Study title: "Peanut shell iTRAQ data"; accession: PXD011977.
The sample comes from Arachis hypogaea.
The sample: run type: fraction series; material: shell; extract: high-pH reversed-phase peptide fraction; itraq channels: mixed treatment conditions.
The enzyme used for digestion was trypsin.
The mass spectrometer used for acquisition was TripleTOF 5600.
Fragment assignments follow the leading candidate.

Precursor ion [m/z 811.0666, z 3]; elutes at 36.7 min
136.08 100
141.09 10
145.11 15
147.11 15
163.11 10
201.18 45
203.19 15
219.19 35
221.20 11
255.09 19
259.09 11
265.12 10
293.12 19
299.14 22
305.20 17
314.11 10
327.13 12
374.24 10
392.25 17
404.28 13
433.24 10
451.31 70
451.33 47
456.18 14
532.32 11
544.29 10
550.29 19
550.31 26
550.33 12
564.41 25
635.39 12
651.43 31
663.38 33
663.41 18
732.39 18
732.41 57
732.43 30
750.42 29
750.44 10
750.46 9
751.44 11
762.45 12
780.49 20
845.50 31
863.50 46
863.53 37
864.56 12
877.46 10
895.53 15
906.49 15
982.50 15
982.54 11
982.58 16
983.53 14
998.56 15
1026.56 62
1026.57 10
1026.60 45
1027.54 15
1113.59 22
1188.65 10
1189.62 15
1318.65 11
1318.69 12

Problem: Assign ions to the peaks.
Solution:
y1 +K[iTRAQ8plex]: 451.33
y2 +L: 564.41
y3 +S: 651.43
y4 +E: 780.49
y6 +SD: 982.54
y7 +M: 1113.59
b1 +[iTRAQ8plex]-S: 392.25
b3 +TG: 550.31
b4 +I: 663.41
b5 +S: 750.44
b6 +L: 863.50
b7 +Y: 1026.57
b8 +Y: 1189.62
b9 +E: 1318.69
y4-H2O: 762.45
b5-H2O: 732.41
b6-H2O: 845.50
immonium Y: 136.08

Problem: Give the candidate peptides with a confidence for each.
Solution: [iTRAQ8plex]-STGISLYYEMSDESLK[iTRAQ8plex]
Conf.: 0.99